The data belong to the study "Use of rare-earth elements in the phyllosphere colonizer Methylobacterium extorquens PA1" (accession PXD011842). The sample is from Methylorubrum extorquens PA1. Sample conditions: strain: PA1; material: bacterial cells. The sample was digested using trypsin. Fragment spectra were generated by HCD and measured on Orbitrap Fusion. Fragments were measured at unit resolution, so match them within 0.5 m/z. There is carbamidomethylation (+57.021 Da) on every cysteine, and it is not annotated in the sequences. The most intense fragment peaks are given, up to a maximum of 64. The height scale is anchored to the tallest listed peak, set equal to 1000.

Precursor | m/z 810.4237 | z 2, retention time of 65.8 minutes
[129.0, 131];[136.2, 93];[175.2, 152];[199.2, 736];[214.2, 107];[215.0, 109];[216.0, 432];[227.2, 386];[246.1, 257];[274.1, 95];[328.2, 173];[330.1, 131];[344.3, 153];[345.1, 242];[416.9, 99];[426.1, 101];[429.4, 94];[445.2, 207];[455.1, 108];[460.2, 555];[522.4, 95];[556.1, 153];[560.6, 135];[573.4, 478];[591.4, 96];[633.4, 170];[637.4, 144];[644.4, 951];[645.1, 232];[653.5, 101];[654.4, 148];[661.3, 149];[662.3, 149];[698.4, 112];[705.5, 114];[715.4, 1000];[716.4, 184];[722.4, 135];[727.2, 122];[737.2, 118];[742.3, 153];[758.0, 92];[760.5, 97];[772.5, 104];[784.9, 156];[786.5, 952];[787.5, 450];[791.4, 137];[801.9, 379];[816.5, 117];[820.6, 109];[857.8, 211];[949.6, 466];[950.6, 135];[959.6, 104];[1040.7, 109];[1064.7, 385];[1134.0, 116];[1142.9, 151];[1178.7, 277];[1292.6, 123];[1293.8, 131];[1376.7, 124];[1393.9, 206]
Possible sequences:
- LITNNDYAAALDVAR	0.99
Calculated mass: 1618.8315 Da; Backbone bonds with an ion: 13 of 14; Measured neutral mass: 1618.833 Da; Order taken from the database: none
Peak assignments:
136.2: immonium Y
175.2: y1
199.2: a2
227.2: b2
246.1: y2
328.2: b3
345.1: y3
460.2: y4
573.4: y5
644.4: y6
653.5: b6-H2O
654.4: b6-NH3
698.4: y7-NH3
715.4: y7
716.4: y7 isotope
786.5: y8
787.5: y8 isotope
816.5: b7-H2O
949.6: y9
950.6: y9 isotope
1064.7: y10
1178.7: y11
1292.6: y12
1376.7: y13-NH3
1393.9: y13